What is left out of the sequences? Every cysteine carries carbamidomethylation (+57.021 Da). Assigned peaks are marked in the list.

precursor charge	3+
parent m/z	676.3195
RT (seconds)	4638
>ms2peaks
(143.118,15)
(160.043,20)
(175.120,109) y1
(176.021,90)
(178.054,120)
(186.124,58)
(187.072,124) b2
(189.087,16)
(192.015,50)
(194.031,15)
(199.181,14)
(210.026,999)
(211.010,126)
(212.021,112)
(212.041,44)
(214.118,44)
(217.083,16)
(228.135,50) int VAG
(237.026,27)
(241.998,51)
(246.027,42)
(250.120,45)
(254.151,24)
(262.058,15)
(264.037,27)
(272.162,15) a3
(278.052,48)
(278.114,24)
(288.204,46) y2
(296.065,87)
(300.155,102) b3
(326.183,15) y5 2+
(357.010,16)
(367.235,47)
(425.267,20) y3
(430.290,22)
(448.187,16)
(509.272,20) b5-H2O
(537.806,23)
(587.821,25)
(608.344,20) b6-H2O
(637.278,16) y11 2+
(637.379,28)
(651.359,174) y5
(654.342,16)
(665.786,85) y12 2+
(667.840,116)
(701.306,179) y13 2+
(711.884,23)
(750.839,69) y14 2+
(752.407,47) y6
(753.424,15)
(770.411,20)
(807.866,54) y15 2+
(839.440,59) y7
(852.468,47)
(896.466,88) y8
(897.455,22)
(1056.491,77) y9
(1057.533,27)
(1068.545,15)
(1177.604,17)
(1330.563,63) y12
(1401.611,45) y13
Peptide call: EGLINVAGGCCGSTPEHIR
ID confidence: 0.99
Runners-up: n/a
Chemical formula: C82H135N27O29S2
Calculated mass: 2025.9360 Da
Intensity explained: 36%
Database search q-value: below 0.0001
Order taken from the database: E1-G2, G9-C10, P15-E16

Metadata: Cleavage enzyme: trypsin. Instrument used: Q Exactive.